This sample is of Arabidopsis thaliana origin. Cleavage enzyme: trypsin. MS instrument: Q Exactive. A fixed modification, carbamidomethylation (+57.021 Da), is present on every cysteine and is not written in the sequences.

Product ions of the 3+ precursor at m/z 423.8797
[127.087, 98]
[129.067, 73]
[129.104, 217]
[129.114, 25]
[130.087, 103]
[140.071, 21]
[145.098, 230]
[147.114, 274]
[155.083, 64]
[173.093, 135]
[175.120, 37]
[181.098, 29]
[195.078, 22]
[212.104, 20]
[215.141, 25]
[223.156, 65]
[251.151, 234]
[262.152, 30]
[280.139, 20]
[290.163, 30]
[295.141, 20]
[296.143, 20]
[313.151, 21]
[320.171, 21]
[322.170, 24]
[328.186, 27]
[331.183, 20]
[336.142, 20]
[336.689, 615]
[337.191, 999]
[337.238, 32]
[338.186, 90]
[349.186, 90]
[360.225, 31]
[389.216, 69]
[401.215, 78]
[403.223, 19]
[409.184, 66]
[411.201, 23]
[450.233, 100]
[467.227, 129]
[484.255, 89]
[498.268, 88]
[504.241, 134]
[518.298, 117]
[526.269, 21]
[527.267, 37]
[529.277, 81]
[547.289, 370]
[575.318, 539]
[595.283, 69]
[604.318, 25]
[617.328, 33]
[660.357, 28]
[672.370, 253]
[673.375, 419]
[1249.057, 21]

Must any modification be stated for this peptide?
No, none.

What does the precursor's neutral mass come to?
1268.617 Da, which is the difference m/z − 1.00728 multiplied by 3.

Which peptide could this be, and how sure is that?
HLSEQQPTSSR, very strong, 99%

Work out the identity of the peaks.
y5: 547.289
b2: 251.151
b4: 467.227
y4: 450.233
b3: 338.186
y3: 349.186
y5-H2O: 529.277
b5: 595.283
a2: 223.156
y1: 175.120
y2: 262.152
R immonium: 129.114
b3-H2O: 320.171